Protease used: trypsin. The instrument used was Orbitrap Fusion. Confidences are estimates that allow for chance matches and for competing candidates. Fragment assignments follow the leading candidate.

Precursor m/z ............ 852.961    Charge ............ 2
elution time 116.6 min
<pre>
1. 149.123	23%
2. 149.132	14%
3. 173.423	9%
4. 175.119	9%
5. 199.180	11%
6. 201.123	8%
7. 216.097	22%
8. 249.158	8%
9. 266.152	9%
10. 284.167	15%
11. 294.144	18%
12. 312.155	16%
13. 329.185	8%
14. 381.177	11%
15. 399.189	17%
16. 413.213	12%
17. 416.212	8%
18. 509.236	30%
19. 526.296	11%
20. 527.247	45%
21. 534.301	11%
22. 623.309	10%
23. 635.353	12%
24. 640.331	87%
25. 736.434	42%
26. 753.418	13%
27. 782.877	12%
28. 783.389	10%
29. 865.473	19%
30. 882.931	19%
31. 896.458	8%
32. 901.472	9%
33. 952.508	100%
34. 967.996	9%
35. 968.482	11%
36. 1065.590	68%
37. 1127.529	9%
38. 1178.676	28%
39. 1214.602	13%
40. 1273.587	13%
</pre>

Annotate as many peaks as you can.
284.167 is y2 | 413.213 is y3 | 526.296 is y4 | 736.434 is y6 | 865.473 is y7 | 952.508 is y8 | 1065.590 is y9 | 1178.676 is y10 | 312.155 is b3 | 399.189 is b4 | 527.247 is b5 | 640.331 is b6 | 753.418 is b7 | 294.144 is b3-H2O | 381.177 is b4-H2O | 509.236 is b5-H2O | 623.309 is b6-NH3 | 201.123 is int. TV | 216.097 is int. SQ | 416.212 is int. TVSQ

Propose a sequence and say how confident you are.
1) [Gln->pyro-Glu]-QTVSQLISEPIIEHK (prob. 99%)

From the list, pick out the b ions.
b3, b4, b5, b6 and b7.

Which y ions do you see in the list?
y2, y3, y4, y6, y7, y8, y9 and y10.

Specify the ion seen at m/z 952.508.
The m/z 952.508 peak is y8, meaning the last 8 residues (SEPIIEHK), charge 1+.

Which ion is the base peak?
The ion at m/z 952.508 is y8, corresponding to the last 8 residues (SEPIIEHK), charge 1+.